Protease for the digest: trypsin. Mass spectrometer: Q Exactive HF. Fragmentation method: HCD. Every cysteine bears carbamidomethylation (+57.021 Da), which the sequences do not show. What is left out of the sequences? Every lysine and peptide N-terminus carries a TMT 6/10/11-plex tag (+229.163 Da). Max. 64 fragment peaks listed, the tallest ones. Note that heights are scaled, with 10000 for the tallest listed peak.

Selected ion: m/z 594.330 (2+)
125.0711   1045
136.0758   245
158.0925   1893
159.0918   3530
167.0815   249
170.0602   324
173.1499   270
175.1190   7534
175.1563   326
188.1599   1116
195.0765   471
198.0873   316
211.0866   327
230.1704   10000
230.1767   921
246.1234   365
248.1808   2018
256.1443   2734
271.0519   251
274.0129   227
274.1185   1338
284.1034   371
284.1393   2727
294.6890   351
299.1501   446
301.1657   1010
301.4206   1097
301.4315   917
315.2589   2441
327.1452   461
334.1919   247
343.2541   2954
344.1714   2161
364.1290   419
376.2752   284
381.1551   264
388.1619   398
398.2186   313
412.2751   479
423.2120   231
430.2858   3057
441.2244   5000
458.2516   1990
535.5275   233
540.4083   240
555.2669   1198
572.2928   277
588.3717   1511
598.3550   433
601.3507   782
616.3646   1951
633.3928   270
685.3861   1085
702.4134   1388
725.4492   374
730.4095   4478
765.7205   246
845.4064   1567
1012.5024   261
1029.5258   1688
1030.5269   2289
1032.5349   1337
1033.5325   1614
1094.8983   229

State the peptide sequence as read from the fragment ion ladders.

Charge 2+ and m/z 594.330 put the neutral mass of the precursor at 1186.645 Da.

From a start of water plus a proton (19.018), the y ions read from the C-terminal end:
y1 175.1190: +156.1012 = R
y3 458.2516: +283.1326 = a gap that could be P + W
y4 572.2928: +114.0412 = N
y6 845.4064: +273.1136 = a gap that could be C(+57.02) + L/I, or S + W
Taking the last y ion from MH+ leaves 342.25 = L/I with the terminal +229.16

For the b series, read from the N-terminus and start from a proton (1.007):
b1 343.2541: +342.2468 = L/I with the terminal +229.16
b2 430.2858: +87.0317 = S
b3 616.3646: +186.0788 = W
b4 730.4095: +114.0449 = N
Whole peptide (MH+, less water) minus the last b ion: 439.23 = a stretch that the mass alone does not identify

That gives LSWN<gap 283.1326>R; these steps do not settle the rest. Mass does not tell L from I, so L stands for either.

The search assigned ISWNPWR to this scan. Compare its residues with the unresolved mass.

The gap of 283.1326 is PW, calculated 283.132.
Total: 1186.645 Da calculated, 1186.645 Da from the precursor.

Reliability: fairly confident
Annotated peaks:
175.1190	y1
458.2516	y3
572.2928	y4
845.4064	y6
343.2541	b1
430.2858	b2
616.3646	b3
730.4095	b4
158.0925	y1-NH3
344.1714	y2-NH3
441.2244	y3-NH3
555.2669	y4-NH3
412.2751	b2-H2O
598.3550	b3-H2O
315.2589	a1
588.3717	a3
702.4134	a4
246.1234	int. SW-CO
256.1443	int. PW-CO
274.1185	int. SW
284.1393	int. PW
388.1619	int. SWN
159.0918	imm(W)
230.1704	tag ion